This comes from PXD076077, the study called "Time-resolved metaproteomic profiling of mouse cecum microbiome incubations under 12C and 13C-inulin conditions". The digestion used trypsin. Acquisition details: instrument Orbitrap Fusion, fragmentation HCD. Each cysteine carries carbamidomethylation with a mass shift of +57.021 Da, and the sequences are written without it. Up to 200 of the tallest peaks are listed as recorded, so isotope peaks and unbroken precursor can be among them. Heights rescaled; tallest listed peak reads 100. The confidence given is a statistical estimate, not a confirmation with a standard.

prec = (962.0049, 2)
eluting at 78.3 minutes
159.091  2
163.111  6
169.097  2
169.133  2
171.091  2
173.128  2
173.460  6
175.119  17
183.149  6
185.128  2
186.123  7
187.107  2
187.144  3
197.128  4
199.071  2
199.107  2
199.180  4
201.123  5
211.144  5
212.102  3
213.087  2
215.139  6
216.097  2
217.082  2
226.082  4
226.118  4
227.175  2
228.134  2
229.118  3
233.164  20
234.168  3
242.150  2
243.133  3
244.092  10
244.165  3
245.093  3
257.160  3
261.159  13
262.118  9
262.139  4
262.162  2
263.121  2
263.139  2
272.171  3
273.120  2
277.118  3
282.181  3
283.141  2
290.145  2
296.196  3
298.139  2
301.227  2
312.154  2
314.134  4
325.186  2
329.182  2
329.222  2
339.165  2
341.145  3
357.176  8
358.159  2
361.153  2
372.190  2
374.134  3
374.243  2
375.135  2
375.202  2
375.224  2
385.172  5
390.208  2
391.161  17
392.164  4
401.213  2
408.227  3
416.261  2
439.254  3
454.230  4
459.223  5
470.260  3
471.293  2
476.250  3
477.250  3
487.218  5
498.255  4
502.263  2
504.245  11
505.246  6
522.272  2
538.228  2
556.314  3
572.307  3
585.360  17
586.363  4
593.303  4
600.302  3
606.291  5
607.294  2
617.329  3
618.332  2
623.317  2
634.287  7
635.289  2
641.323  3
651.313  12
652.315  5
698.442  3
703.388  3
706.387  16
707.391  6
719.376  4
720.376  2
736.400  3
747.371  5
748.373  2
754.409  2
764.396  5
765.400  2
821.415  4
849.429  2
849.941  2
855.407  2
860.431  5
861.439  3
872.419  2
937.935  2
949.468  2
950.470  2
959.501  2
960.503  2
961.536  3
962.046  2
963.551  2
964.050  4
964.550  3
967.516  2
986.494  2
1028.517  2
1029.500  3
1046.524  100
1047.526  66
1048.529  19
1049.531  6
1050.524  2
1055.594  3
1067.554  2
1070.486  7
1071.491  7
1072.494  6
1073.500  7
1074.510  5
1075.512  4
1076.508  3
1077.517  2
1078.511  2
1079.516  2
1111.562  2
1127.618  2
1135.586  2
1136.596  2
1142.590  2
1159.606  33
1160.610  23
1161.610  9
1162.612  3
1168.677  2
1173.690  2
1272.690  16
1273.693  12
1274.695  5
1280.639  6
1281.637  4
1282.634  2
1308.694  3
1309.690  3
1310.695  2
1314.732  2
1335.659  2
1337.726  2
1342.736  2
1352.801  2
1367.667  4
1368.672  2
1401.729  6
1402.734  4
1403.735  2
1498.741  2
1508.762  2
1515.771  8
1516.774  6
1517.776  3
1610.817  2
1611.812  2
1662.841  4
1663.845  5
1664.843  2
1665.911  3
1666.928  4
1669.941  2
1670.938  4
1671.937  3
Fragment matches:
- y9, 1046.524
- y9 M+1, 1047.526
- y10, 1159.606
- y10 M+1, 1160.610
- a2, 233.164
- y9 M+2, 1048.529
- int FNE, 391.161
- y1, 175.119
- y11, 1272.690
- y6, 706.387
- b2, 261.159
- b5, 651.313
- y11 M+1, 1273.693
- int LFNE, 504.245
- int NE, 244.092
- int FN, 262.118
- y10 M+2, 1161.610
- int NEI, 357.176
- y13, 1515.771
- b5-NH3, 634.287
- y13 M+1, 1516.774
- y9 M+3, 1049.531
- int EI-CO, 215.139
- int LP-CO, 183.149
- y12, 1401.729
- int LFNE M+1, 505.246
- y6 M+1, 707.391
- b6-NH3, 747.371
- b6, 764.396
- int LP, 211.144
- y14 M+1, 1663.845
- y11 M+2, 1274.695
- int DL-CO, 201.123
- b5 M+1, 652.315
- y12 M+1, 1402.734
- int FNE M+1, 392.164
- y7, 821.415
- int NE-H2O, 226.082
- y5, 593.303
- y14, 1662.841
- int LPQD, 454.230
- int IL-CO, 199.180
- int PQ, 226.118
- y9-NH3, 1029.500
- a6, 736.400
- a2 M+1, 234.168
- int DL, 229.118
- int NEIL, 470.260
- int EI, 243.133
- b3, 408.227
- int PQD, 341.145
- y13 M+2, 1517.776
- y10 M+3, 1162.612
- int IL, 227.175
- y2, 290.145
- int NE-CO, 216.097
- int LFN, 375.202
- y9-H2O, 1028.517
- b4, 522.272
- y12 M+2, 1403.735
- y14 M+2, 1664.843
- y8, 949.468
- a5, 623.317
- y2-NH3, 273.120
- b6-NH3 M+1, 748.373
- b6 M+1, 765.400
- b2 M+1, 262.162
- y13-NH3, 1498.741
- b5-NH3 M+1, 635.289
- y8 M+1, 950.470
- y3-NH3, 372.190
- y10-NH3, 1142.590
- int NEI-H2O, 339.165
- int FN M+1, 263.121
Peptide candidates:
* FLFNEILPQDLGFVDR [very low]
* FIFNEIIPQDLGFVDR [very low]
* FIFNEILPQDLGFVDR [very low]
The I/L forms fit the peaks equally well.
Precursor neutral mass: 1921.995 Da